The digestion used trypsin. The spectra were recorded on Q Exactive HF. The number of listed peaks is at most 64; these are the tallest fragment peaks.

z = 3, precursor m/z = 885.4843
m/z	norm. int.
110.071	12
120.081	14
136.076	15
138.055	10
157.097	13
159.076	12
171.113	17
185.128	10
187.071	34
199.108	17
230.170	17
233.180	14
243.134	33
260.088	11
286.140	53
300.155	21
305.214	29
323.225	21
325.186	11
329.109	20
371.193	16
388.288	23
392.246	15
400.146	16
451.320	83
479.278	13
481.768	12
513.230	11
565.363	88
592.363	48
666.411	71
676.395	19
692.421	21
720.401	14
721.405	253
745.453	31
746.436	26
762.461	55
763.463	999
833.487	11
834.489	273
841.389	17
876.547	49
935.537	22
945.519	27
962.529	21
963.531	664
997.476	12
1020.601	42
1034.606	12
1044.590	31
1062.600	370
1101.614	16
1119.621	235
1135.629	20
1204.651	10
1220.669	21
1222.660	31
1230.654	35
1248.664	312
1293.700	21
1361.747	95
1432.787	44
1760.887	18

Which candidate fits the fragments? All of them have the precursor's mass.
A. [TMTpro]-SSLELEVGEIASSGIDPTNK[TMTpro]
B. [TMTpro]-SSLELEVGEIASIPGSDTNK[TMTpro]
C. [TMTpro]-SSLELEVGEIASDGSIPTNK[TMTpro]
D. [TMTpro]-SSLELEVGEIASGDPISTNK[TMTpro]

Answer: C ([TMTpro]-SSLELEVGEIASDGSIPTNK[TMTpro]).

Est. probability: 0.99
Explained peaks: 451.320 = y1 +K[TMTpro], 565.363 = y2 +N, 666.411 = y3 +T, 763.463 = y4 +P, 876.547 = y5 +I, 1020.601 = y7 +GS, 1135.629 = y8 +D, 1222.660 = y9 +S, 1293.700 = y10 +A, 392.246 = b1 +[TMTpro]-S, 479.278 = b2 +S, 592.363 = b3 +L, 721.405 = b4 +E, 834.489 = b5 +L, 963.531 = b6 +E, 1062.600 = b7 +V, 1119.621 = b8 +G, 1248.664 = b9 +E, 1361.747 = b10 +I, 1432.787 = b11 +A, 745.453 = y4-18, 746.436 = y4-17, 1204.651 = y9-18, 945.519 = b6-18, 1044.590 = b7-18, 1101.614 = b8-18, 1230.654 = b9-18, 1760.887 = b15-18, 935.537 = a6, 1034.606 = a7, 1220.669 = a9, 157.097 = internal VG, 159.076 = internal AS, 171.113 = internal PT-28, 185.128 = internal IA, 187.071 = internal GE, 199.108 = internal PT, 243.134 = internal LE, 260.088 = internal SDG, 286.140 = internal EVG, 300.155 = internal GEI, 371.193 = internal GEIA, 305.214 = whole tag